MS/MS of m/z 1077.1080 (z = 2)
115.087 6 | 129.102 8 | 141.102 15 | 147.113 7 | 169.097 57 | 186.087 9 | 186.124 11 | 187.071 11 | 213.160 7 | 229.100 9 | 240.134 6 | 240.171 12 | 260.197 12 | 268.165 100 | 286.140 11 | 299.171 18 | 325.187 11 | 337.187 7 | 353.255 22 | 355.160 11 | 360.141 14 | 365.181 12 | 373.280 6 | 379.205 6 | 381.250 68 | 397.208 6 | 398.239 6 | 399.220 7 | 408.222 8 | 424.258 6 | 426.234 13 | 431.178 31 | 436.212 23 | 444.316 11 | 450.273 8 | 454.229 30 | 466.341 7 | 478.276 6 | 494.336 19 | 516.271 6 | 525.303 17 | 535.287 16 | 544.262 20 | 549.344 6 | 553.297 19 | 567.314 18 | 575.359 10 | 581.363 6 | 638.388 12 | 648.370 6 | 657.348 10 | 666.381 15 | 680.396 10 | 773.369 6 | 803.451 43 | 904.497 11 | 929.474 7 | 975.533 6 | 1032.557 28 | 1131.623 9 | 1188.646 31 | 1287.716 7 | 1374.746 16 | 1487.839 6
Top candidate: EGVPAVLISVGVGATPMMAILK, confident
Modified residues: none; Elemental formula: C97H169N23O27S2; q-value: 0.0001; Protein: nitric oxide dioxygenase (NCU10051, Q7S074); Position in protein: 318-339; Stretches of unproven order: E1-G2, P4-A5, P16-M17
Fragment matches:
115.087 6 "?" | 129.102 8 "y(1)-H2O" | 141.102 15 "?" | 147.113 7 "y(1)" | 169.097 57 "?" | 186.087 9 "?" | 186.124 11 "?" | 187.071 11 "b(2)" | 213.160 7 "?" | 229.100 9 "?" | 240.134 6 "?" | 240.171 12 "?" | 260.197 12 "y(2)" | 268.165 100 "internal VPA" | 286.140 11 "b(3)" | 299.171 18 "?" | 325.187 11 "internal GVPA" | 337.187 7 "?" | 353.255 22 "?" | 355.160 11 "?" | 360.141 14 "internal PMM" | 365.181 12 "b(4)-H2O" | 373.280 6 "y(3)" | 379.205 6 "?" | 381.250 68 "internal PAVL" | 397.208 6 "?" | 398.239 6 "?" | 399.220 7 "?" | 408.222 8 "?" | 424.258 6 "?" | 426.234 13 "a(5)" | 431.178 31 "internal PMMA" | 436.212 23 "?" | 444.316 11 "y(4)" | 450.273 8 "?" | 454.229 30 "b(5)" | 466.341 7 "?" | 478.276 6 "?" | 494.336 19 "internal PAVLI" | 516.271 6 "?" | 525.303 17 "a(6)" | 535.287 16 "b(6)-H2O" | 544.262 20 "internal PMMAI" | 549.344 6 "?" | 553.297 19 "b(6)" | 567.314 18 "?" | 575.359 10 "y(5)" | 581.363 6 "internal PAVLIS" | 638.388 12 "a(7)" | 648.370 6 "b(7)-H2O" | 657.348 10 "internal PMMAIL" | 666.381 15 "b(7)" | 680.396 10 "?" | 773.369 6 "?" | 803.451 43 "y(7)" | 904.497 11 "y(8)" | 929.474 7 "?" | 975.533 6 "y(9)" | 1032.557 28 "y(10)" | 1131.623 9 "y(11)" | 1188.646 31 "y(12)" | 1287.716 7 "y(13)" | 1374.746 16 "y(14)" | 1487.839 6 "y(15)"

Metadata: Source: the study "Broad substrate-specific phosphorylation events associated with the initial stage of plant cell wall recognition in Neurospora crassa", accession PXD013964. The material is from Neurospora crassa. Experimental condition: strain: FGSC 2489; genotype: wild type; medium: Vogel's salts, pre-grown on 2% sucrose; treatment: glucomannodextrins; dose: 2 mM; time: 2 minute. enzyme=trypsin. Data acquired on Q Exactive.